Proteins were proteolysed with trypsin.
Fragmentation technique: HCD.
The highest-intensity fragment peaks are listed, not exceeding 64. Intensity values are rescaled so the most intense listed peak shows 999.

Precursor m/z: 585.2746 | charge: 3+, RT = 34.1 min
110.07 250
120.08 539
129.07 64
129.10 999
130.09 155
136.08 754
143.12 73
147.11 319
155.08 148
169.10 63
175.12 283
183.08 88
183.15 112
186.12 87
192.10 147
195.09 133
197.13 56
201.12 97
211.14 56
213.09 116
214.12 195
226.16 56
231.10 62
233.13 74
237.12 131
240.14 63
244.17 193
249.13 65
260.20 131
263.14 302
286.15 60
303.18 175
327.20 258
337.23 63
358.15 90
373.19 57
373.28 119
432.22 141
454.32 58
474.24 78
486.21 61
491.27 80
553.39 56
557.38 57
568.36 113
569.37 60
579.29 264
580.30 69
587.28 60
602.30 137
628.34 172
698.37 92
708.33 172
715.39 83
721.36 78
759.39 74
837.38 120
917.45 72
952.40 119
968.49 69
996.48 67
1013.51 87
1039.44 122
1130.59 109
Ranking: {"KMDVQLSDEEFEQR": 0.99}
PTMs: none | Precursor mass error: +1.8 ppm | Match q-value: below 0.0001 | Stretches of unproven order: K1-V4
Peak annotations:
110.07 250 n/a
120.08 539 imm. F
129.07 64 n/a
129.10 999 n/a
130.09 155 n/a
136.08 754 n/a
143.12 73 n/a
147.11 319 n/a
155.08 148 n/a
169.10 63 n/a
175.12 283 y(1)
183.08 88 n/a
183.15 112 n/a
186.12 87 n/a
192.10 147 n/a
195.09 133 n/a
197.13 56 n/a
201.12 97 n/a
211.14 56 n/a
213.09 116 n/a
214.12 195 n/a
226.16 56 n/a
231.10 62 n/a
233.13 74 n/a
237.12 131 n/a
240.14 63 n/a
244.17 193 n/a
249.13 65 n/a
260.20 131 n/a
263.14 302 n/a
286.15 60 y(2)-NH3
303.18 175 y(2)
327.20 258 n/a
337.23 63 n/a
358.15 90 n/a
373.19 57 n/a
373.28 119 n/a
432.22 141 y(3)
454.32 58 n/a
474.24 78 b(4)
486.21 61 n/a
491.27 80 n/a
553.39 56 n/a
557.38 57 n/a
568.36 113 n/a
569.37 60 n/a
579.29 264 y(4)
580.30 69 n/a
587.28 60 n/a
602.30 137 b(5)
628.34 172 n/a
698.37 92 n/a
708.33 172 y(5)
715.39 83 b(6)
721.36 78 n/a
759.39 74 n/a
837.38 120 y(6)
917.45 72 b(8)
952.40 119 y(7)
968.49 69 n/a
996.48 67 n/a
1013.51 87 n/a
1039.44 122 y(8)
1130.59 109 n/a